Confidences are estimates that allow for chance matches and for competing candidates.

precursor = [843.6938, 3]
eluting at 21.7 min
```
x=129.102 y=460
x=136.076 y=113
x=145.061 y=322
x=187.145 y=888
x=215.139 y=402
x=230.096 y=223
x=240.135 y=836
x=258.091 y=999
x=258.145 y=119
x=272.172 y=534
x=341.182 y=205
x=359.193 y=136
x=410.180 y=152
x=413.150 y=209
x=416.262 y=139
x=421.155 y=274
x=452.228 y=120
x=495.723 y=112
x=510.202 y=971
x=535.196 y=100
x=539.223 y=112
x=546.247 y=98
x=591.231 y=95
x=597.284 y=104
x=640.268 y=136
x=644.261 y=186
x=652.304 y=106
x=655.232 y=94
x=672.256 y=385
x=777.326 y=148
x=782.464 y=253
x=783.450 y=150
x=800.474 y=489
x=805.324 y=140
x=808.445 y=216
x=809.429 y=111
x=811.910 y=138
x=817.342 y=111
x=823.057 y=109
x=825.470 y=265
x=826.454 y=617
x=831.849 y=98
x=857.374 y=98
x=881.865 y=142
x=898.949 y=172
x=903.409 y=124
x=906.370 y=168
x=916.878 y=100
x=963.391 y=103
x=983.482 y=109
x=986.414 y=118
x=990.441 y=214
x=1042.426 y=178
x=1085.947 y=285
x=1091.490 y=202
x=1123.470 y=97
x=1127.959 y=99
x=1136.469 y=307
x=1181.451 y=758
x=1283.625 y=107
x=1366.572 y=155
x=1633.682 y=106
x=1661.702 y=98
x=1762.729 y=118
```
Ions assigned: y3 +C(+57.02)YA at 413.150 | y4 +P at 510.202 | y9 at 1181.451 | y9++ at 591.231 | y11 +GK at 1366.572 | y15++ at 916.878 | y18++ +GGH at 1042.426 | y19++ +S at 1085.947 | y20++ +T at 1136.469 | b1 +(+43.01)-T at 145.061 | b2 +L at 258.145 | b3 +T at 359.193 | y20-NH3++ at 1127.959 | b2-H2O at 240.135 | b3-H2O at 341.182 | int PYC(+57.02) at 421.155 | int HEGK at 452.228 | int PYC(+57.02)N at 535.196 | int PYC(+57.02)NH at 672.256 | immonium Y at 136.076
Top hit: (+43.01)-TLTSGGHAEHEGKPYC(+57.02)NHPC(+57.02)YA, 90%
PTMs: carbamylation on the N-terminus, carbamidomethylation on C16 and carbamidomethylation on C20
Chemical formula: C106H153N33O36S2
Calculated mass: 2528.0597 Da
Precursor mass error: -0.1 ppm
From protein: Cysteine-rich protein 1 (CRIP1, P50238)
Position in protein: 37-58
Organism: Homo sapiens

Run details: Material from Homo sapiens was analysed. Sample details: clinical group: histologically normal; time: adult; material: natural killer cells; extract: basic reversed-phase peptide fractionation; method: basic reversed-phase fractionation, LTQ Orbitrap Elite; fraction: 20. Fragmentation = HCD.